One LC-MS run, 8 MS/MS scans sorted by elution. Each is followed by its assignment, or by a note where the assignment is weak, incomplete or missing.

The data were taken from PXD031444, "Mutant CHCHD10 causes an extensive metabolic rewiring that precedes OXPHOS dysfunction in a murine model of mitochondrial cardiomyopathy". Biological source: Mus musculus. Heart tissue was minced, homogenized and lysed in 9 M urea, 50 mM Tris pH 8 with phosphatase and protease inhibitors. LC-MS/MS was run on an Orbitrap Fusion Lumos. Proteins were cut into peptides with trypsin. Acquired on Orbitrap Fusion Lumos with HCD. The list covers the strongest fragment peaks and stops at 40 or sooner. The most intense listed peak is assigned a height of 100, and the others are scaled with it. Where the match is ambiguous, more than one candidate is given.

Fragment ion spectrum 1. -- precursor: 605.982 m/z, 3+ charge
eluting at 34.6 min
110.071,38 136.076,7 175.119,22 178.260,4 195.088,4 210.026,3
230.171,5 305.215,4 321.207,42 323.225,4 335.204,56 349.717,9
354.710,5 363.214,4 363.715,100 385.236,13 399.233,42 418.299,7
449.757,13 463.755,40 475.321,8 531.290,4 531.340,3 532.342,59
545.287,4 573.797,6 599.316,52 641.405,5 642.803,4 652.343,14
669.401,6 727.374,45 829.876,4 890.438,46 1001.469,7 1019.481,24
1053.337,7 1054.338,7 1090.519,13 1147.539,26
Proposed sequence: (+304.21)-IGGHGAEYGAE(-18.01)ALER - likely, 70%; or (+304.21)-IGGHGAEYGAEALE(-18.01)R - long shot, 15%; or other - long shot, 15%
The peaks do not settle the modification site.
Identified fragments under the best match:
mz,ion
110.071,imm. H
136.076,imm. Y
175.119,y1+
195.088,int(GH)
305.215,tag ion
335.204,b4++
354.710,b5-H2O++
363.715,b5++
399.233,b6++
418.299,b1+
463.755,b7++
475.321,b2+
532.342,b3+
545.287,b8++
573.797,b9++
599.316,y5+
641.405,a4+
642.803,y12++
652.343,y6-H2O+
669.401,b4+
727.374,y7+
890.438,y8+
1001.469,y9-H2O+
1019.481,y9+
1090.519,y10+
1147.539,y11+

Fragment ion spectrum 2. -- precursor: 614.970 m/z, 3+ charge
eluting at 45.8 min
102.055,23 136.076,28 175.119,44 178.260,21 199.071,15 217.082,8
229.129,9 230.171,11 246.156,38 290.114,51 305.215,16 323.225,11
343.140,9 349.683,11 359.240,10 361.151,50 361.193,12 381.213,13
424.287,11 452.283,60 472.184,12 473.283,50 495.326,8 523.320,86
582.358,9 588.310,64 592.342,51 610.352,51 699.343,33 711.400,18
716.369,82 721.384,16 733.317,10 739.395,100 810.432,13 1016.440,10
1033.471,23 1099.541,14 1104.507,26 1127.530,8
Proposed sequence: (+304.21)-FASEAN(-17.03)GYQDNIAR - likely, 70%; or other - long shot, 30%
Identified fragments:
mz,ion
102.055,imm. E
136.076,imm. Y
175.119,y1+
199.071,int(SE-H2O)
217.082,int(SE)
229.129,y2-NH3+
246.156,y2+
305.215,tag ion
349.683,y6-H2O++
359.240,y3+
424.287,a1+
452.283,b1+
473.283,y4+
495.326,a2+
523.320,b2+
582.358,a3+
588.310,y5+
592.342,b3-H2O+
610.352,b3+
699.343,y6-NH3+
711.400,a4+
716.369,y6+
721.384,b4-H2O+
739.395,b4+
810.432,b5+
1016.440,y9-NH3+
1033.471,y9+
1099.541,a8+
1104.507,y10+
1127.530,b8+

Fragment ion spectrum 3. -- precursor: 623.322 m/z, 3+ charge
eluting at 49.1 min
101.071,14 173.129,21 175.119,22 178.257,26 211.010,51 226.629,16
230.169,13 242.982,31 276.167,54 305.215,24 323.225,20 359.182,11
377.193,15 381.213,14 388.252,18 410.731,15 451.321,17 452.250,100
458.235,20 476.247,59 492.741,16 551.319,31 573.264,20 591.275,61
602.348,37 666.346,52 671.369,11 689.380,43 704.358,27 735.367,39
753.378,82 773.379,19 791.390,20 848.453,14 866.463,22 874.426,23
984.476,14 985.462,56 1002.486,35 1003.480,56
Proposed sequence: (+304.21)-M(+15.99)VDSLQT(-18.01)SLDAETR - likely, 65%; or (+304.21)-M(+15.99)VDSLQTS(-18.01)LDAETR - long shot, 20%
The peaks do not settle the modification site.
Identified fragments under the best match:
mz,ion
101.071,imm. Q
175.119,y1+
276.167,y2+
305.215,tag ion
452.250,b1+
458.235,y4-H2O+
476.247,y4+
492.741,y9-H2O++
551.319,b2+
573.264,y5-H2O+
591.275,y5+
602.348,b3-CH4SO+
666.346,b3+
689.380,b4-CH4SO+
704.358,y6+
735.367,b4-H2O+
753.378,b4+
773.379,y7-H2O+
791.390,y7+
848.453,b5-H2O+
866.463,b5+
874.426,y8+
984.476,y9-H2O+
985.462,y9-NH3+
1002.486,y9+

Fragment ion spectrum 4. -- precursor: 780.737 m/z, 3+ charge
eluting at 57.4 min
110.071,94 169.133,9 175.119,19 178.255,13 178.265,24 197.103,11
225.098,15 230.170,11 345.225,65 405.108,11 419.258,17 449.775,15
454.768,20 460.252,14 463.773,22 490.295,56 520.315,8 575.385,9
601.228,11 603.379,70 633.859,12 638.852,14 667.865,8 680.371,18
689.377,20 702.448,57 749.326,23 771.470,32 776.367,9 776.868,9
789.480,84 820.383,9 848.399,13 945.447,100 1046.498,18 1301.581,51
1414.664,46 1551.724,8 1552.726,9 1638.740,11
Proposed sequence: (+304.21)-NALVSHLD(-18.01)GTTPVC(+57.02)EDIGR - toss-up, 50%; or (+304.21)-NALVSHLDGT(-18.01)TPVC(+57.02)EDIGR - toss-up, 40%; or other - long shot, 10%
The peaks do not settle the modification site.
Identified fragments under the best match:
mz,ion
110.071,imm. H
175.119,y1+
197.103,int(SH-CO)
225.098,int(SH)
345.225,y3+
405.108,int(C(+57.02)ED)
419.258,b1+
454.768,b6-H2O++
460.252,y4+
463.773,b6++
490.295,b2+
520.315,b7++
575.385,a3+
601.228,int(PVC(+57.02)ED)
603.379,b3+
638.852,b10-H2O++
689.377,b11-H2O++
702.448,b4+
749.326,y6+
771.470,b5-H2O+
776.367,y14++
776.868,y14++ M+1
789.480,b5+
848.399,y7+
945.447,y8+
1046.498,y9+
1301.581,y12+
1414.664,y13+
1551.724,y14+
1552.726,y14+ M+1

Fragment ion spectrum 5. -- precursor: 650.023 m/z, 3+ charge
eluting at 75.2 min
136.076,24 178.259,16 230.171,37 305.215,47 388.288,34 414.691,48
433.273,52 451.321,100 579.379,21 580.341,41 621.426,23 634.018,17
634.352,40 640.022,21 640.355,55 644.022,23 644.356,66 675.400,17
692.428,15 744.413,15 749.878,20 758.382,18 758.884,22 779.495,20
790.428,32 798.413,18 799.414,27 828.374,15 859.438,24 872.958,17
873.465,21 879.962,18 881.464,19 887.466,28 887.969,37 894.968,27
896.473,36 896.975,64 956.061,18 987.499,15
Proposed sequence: (+304.21)-QLEDELVSLQK(+304.21) plus a calcium ion in place of two protons (+37.947 Da), site not determined - very likely, 90%
Identified fragments:
mz,ion
305.215,tag ion
433.273,b1+
451.321,y1+
579.379,y2+
644.022,precursor-H2O+++
675.400,b3+
779.495,y4+
828.374,b4+

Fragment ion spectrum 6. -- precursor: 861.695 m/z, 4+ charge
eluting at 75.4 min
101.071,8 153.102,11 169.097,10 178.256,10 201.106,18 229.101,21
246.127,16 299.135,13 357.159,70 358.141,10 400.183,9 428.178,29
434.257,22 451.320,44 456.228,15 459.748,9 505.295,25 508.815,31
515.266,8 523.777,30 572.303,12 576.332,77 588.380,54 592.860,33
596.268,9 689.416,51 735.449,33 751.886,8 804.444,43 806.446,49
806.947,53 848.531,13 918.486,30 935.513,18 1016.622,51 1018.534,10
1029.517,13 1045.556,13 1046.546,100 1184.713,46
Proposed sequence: (+304.21)-EAALN(+0.98)NQPMQVMAEPSNEPAPALFHK(+304.21) - near certain, 98%
Identified fragments:
mz,ion
101.071,imm. Q
169.097,int(PA)
201.106,int(PM-CO)
229.101,int(PM)
299.135,int(PSN)
357.159,int(QPM)
428.178,int(EPSN)
434.257,b1+
451.320,y1+
456.228,int(PMQV)
505.295,b2+
508.815,y6++
576.332,b3+
588.380,y2+
592.860,y8++
596.268,int(PSNEPA)
689.416,b4+
735.449,y3+
804.444,b5+
806.446,y12++
806.947,y12++ M+1
848.531,y4+
918.486,b6+
1016.622,y6+
1029.517,b7-NH3+
1046.546,b7+
1184.713,y8+

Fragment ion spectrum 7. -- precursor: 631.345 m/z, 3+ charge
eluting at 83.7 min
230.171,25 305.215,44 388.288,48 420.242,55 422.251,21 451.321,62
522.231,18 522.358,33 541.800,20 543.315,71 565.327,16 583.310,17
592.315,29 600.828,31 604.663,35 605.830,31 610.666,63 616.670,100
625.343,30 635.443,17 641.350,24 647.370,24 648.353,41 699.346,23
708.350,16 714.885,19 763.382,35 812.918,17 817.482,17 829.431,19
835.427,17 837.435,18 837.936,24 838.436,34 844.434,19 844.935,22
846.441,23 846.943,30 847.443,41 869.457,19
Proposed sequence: (+304.21)-DIDDLELTLAK(+304.21), carrying a calcium ion in place of two protons (+37.947 Da) at an undetermined site - very likely, 90%
Identified fragments:
mz,ion
305.215,tag ion
420.242,b1+
451.321,y1+
522.358,y2+
565.327,y7++
625.343,precursor-H2O+++
635.443,y3+
648.353,b3+
763.382,b4+

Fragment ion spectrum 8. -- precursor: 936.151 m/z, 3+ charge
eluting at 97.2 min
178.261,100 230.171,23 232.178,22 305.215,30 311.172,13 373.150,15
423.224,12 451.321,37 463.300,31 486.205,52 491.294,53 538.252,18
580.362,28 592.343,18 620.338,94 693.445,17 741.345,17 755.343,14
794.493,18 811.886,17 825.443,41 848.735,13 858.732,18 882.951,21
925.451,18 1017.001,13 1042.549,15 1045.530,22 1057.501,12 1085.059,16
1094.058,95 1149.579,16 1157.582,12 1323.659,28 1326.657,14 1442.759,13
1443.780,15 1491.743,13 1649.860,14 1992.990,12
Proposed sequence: (+304.21)-WEPPLDDGGSEIINYTLEK(+304.21) and a sodium ion in place of a proton (+21.982 Da), position not fixed by the fragments - very likely, 90%
Identified fragments:
mz,ion
305.215,tag ion
423.224,int(PPLD)
451.321,y1+
463.300,a1+
491.294,b1+
538.252,int(PPLDD)
580.362,y2+
592.343,a2+
620.338,b2+
693.445,y3+
794.493,y4+
825.443,y12++
882.951,y13++
1042.549,b6+
1045.530,y16++
1085.059,y17-H2O++
1094.058,y17++
1149.579,y18-H2O++
1157.582,b7+
1649.860,y12+
1992.990,y15+